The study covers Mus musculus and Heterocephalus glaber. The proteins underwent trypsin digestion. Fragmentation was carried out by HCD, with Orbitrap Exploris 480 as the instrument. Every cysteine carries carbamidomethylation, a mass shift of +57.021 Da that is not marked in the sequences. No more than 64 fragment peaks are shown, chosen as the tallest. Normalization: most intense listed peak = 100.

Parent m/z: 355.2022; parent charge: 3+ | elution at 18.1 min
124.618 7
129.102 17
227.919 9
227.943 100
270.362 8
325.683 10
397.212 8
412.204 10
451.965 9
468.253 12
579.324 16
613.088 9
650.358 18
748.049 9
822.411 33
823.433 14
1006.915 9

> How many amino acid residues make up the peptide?
Its length is 9 residues.

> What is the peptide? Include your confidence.
1. KIGDAFREK (confidence 0.99)

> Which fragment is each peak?
* 129.102 = y1-H2O
* 325.683 = y5^2
* 397.212 = b4-NH3
* 468.253 = y8^2
* 579.324 = y4
* 650.358 = y5
* 822.411 = y7